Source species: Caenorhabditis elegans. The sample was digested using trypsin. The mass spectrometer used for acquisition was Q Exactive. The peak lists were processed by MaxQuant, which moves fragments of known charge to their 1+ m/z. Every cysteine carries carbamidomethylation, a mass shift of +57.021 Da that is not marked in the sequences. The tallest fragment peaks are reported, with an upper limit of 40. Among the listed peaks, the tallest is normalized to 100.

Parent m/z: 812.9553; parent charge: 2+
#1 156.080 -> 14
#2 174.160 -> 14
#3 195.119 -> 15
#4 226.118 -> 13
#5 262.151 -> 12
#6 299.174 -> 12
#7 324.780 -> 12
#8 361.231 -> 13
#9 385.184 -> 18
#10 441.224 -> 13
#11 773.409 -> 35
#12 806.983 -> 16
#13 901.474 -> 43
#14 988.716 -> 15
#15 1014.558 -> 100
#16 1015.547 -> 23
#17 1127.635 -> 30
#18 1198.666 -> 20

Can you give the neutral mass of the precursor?
With 1.00728 as the proton mass, (m/z − 1.00728) × 2 = 1623.896 Da.

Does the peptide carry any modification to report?
No, none to report.

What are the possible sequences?
INAQAILQDSPVLSR
Certainty: secure

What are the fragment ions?
262.15  y2
773.41  y7
901.47  y8
1014.56  y9
1127.64  y10
1198.67  y11
299.17  b3
385.18  int. NAQA

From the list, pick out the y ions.
y2, y7, y8, y9, y10 and y11.

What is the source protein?
Exocyst complex component 3 (sec-6, Q19262), residues 367 to 381.

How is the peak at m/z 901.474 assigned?
The ion at m/z 901.474 is y8, corresponding to the last 8 residues (QDSPVLSR), charge 1+.